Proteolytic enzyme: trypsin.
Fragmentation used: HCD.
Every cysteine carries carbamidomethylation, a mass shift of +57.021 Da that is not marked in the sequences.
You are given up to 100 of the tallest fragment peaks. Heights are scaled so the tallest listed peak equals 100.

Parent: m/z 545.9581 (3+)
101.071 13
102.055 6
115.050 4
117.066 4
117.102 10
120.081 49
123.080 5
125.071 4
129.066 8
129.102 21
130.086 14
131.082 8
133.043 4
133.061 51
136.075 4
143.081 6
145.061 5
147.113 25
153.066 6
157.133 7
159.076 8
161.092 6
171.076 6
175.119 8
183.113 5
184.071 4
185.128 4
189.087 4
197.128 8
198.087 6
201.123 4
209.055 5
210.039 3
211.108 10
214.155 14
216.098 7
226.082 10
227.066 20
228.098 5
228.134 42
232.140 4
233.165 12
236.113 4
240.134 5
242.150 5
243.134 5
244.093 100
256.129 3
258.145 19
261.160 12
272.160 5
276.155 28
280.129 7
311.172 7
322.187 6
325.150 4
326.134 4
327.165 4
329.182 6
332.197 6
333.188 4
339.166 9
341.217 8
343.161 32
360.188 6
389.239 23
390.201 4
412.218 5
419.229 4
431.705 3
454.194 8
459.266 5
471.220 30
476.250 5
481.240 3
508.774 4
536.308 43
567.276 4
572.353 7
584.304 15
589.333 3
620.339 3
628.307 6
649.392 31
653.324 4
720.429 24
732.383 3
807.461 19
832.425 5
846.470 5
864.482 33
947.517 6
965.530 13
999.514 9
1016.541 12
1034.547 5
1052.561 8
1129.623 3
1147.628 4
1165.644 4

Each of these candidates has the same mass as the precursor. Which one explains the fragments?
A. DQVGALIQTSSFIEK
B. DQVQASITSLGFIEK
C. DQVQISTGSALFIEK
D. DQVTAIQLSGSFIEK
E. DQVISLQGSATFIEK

Selected: C, DQVQISTGSALFIEK. How many b and y ions does each candidate match? 10 for A, 8 for B, 15 for C, 6 for D and 7 for E.

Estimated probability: 99%
Annotation:
- b2, 244.093
- imm(F), 120.081
- y4, 536.308
- internal QV, 228.134
- y8, 864.482
- b3, 343.161
- y5, 649.392
- b4, 471.220
- y2, 276.155
- y1, 147.113
- y6, 720.429
- y3, 389.239
- y1-H2O, 129.102
- b2-NH3, 227.066
- y7, 807.461
- y2-H2O, 258.145
- b5, 584.304
- internal QI-CO, 214.155
- y1-NH3, 130.086
- imm(Q), 101.071
- y9, 965.530
- internal LF, 261.160
- internal LF-CO, 233.165
- b2-H2O, 226.082
- internal VQI, 341.217
- y10, 1052.561
- internal TG-CO, 131.082
- internal TG, 159.076
- b4-NH3, 454.194
- internal AL-CO, 157.133
- a2, 216.098
- internal QIS-H2O, 311.172
- internal QIS, 329.182
- internal ST-H2O, 171.076
- internal ALF, 332.197
- imm(E), 102.055
- y9-H2O, 947.517
- internal ST-CO, 161.092
- y10-H2O, 1034.547
- internal QI, 242.150
- internal SAL, 272.160
- internal IS-H2O, 183.113
- internal GS, 145.061
- internal IE, 243.134
- y8-H2O, 846.470
- internal FIE, 390.201
- y11, 1165.644
- b3-NH3, 326.134
- internal GS-CO, 117.066
- internal IS, 201.123
- internal SALF, 419.229
- b5-NH3, 567.276
- b3-H2O, 325.150
- b6-H2O, 653.324
- internal ST, 189.087
- y11-H2O, 1147.628
- internal AL, 185.128